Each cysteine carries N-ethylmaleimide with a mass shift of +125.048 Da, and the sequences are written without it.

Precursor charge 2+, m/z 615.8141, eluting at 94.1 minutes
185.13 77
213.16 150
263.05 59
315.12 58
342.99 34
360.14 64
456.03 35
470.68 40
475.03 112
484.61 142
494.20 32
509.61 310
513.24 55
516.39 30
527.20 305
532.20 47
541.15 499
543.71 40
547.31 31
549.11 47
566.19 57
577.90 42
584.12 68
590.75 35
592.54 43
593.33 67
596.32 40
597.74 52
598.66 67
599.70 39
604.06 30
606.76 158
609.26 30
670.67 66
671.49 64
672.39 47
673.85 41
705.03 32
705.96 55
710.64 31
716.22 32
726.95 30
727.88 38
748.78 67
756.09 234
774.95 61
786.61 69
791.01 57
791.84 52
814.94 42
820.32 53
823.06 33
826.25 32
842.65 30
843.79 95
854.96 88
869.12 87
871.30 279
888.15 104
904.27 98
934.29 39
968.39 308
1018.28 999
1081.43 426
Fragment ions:
263.05,y2 +LM
513.24,y4 +HI
584.12,y5 +A
756.09,y7 +GD
871.30,y8 +D
1018.28,y9 +F
509.61,y9^2+
213.16,b2 +VL
360.14,b3 +F
475.03,b4 +D
532.20,b5 +G
854.96,b8 +DAH
968.39,b9 +I
484.61,b9^2+
1081.43,b10 +L
541.15,b10^2+
185.13,a2
606.76,parent-H2O^2+
Best candidate: VLFDGDAHILM [99%]
Monoisotopic mass: 1229.6114 Da; Precursor mass error: +1.8 ppm; Intensity explained: 62%; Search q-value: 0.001; Organism: Mus musculus; Specificity: one end was not made by the enzyme; Order not shown by the fragments: V1-L2

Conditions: Peptides were produced with trypsin as the protease. Instrument: Orbitrap Fusion Lumos; fragmentation: CID. Fragments were measured at unit resolution, so match them within 0.5 m/z.